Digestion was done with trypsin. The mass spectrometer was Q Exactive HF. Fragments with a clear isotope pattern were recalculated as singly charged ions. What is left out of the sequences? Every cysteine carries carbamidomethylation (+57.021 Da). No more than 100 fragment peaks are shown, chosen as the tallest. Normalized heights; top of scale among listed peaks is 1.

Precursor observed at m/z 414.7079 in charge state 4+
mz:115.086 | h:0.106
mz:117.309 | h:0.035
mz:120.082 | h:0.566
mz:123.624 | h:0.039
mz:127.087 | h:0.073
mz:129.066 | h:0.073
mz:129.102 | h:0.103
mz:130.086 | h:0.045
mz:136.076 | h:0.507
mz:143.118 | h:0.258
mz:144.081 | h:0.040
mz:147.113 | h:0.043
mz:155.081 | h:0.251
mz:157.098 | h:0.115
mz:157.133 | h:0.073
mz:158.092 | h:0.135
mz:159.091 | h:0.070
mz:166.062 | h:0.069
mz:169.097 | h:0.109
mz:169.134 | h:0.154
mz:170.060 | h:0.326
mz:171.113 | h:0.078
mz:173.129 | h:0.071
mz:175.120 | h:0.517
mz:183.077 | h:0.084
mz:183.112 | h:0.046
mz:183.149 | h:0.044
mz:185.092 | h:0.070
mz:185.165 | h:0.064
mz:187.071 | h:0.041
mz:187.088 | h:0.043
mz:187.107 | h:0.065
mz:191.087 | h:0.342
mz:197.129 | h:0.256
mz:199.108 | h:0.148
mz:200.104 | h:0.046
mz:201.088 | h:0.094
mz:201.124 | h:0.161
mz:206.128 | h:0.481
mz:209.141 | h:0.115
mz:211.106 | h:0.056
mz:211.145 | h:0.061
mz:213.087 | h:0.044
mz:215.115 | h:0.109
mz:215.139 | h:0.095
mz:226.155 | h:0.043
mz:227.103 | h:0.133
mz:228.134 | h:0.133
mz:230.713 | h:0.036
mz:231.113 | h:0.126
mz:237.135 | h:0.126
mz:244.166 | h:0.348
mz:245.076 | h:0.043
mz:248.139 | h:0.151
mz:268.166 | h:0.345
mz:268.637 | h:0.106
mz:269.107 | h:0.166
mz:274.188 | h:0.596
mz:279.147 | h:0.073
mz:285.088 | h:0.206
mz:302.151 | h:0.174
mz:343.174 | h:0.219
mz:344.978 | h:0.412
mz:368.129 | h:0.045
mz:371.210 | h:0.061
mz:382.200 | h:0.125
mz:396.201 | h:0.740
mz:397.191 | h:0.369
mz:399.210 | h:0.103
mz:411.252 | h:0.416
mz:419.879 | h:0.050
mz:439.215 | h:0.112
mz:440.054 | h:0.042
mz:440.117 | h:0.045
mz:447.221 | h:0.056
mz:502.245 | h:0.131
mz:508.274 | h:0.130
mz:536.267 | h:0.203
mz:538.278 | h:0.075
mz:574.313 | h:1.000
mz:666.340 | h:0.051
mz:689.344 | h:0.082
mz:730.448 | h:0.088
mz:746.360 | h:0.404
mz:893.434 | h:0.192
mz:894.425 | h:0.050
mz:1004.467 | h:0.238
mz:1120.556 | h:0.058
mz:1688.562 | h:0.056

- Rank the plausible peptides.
  PGLMHVQFGDYHVR (0.99)

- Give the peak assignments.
  120.082 imm(F), 127.087 a2, 136.076 imm(Y), 143.118 internal GL-CO, 155.081 b2, 158.092 y1-NH3, 171.113 internal GL, 175.120 y1, 206.128 y3 2+, 209.141 internal HV-CO, 228.134 internal VQ, 237.135 internal HV, 268.166 b3, 268.637 b5 2+, 269.107 internal MH, 274.188 y2, 279.147 y4-NH3 2+, 371.210 a4, 382.200 b7 2+, 399.210 b4, 411.252 y3, 419.879 y10 3+, 439.215 internal GLMH, 447.221 y7 2+, 502.245 y8-H2O 2+, 508.274 a5, 536.267 b5, 574.313 y4, 689.344 y5, 746.360 y6, 893.434 y7, 1004.467 y8-NH3, 1120.556 y9

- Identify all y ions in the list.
  y1, y2, y3, y4, y5, y6, y7, y9 and y10.

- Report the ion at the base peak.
  m/z 574.313 is assigned as y4, that is, the last 4 residues (YHVR), charge 1+.

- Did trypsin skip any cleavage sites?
  None were missed.

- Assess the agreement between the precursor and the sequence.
  Theory gives m/z 414.7082; the error is then -0.8 ppm.